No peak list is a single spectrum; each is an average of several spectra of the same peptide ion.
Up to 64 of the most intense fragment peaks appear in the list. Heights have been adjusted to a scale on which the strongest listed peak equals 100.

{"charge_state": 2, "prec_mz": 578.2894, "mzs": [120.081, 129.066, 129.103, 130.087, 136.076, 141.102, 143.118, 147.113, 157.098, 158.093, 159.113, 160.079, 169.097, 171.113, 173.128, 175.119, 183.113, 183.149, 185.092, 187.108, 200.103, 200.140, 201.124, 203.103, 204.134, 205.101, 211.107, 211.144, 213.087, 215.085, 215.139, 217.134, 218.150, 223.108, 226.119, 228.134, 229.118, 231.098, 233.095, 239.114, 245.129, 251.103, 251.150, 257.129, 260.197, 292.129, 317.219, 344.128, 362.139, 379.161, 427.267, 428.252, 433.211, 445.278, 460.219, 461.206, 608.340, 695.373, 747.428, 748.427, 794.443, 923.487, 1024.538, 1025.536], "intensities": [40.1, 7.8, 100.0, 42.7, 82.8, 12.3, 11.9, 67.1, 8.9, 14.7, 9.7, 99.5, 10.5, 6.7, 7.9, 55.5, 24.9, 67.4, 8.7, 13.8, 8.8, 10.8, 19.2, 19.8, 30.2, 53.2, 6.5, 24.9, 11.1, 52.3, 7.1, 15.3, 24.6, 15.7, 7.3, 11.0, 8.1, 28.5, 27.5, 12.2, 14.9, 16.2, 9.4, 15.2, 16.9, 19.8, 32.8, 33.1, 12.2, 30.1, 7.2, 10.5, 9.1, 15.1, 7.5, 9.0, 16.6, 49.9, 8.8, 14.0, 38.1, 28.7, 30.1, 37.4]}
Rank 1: MTEVSYQVAK
Conf.: 99%
Chemical formula: C50H82N12O17S; Calculated monoisotopic mass: 1154.5642 Da; Explained intensity: 66%; Bond coverage: 9 of 9; Protein: Protein YdgH (ydgH, P76177); Species: Escherichia coli; Order not shown by the fragments: none
Peak annotations: 129.103 [y(1)-H2O]; 136.076 [imm. Y]; 147.113 [y(1)]; 205.101 [a(2)]; 215.085 [b(2)-H2O]; 695.373 [y(6)]; 130.087 [y(1)-NH3]; 794.443 [y(7)]; 1025.536 [y(9) iso1]; 344.128 [b(3)-H2O]; 317.219 [y(3)]; 379.161 [int. SYQ]; 1024.538 [y(9)]; 923.487 [y(8)]; 231.098 [int. TE]; 233.095 [b(2)]; 218.150 [y(2)]; 203.103 [int. TE-CO]; 292.129 [int. YQ]; 201.124 [y(2)-NH3]; 608.340 [y(5)]; 251.103 [int. SY]; 223.108 [int. SY-CO]; 445.278 [y(4)]; 187.108 [int. VS]; 362.139 [b(3)]; 143.118 [int. VA-CO]; 213.087 [int. TE-H2O]; 228.134 [int. QV]; 200.140 [y(2)-H2O]; 428.252 [y(4)-NH3]; 169.097 [int. VS-H2O]; 159.113 [int. VS-CO]; 433.211 [a(4)]; 461.206 [b(4)]; 229.118 [int. EV]; 427.267 [y(4)-H2O]; 171.113 [int. VA]; 211.107 [int. EV-H2O]

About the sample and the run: Sample origin: Escherichia coli. Fragmentation = HCD.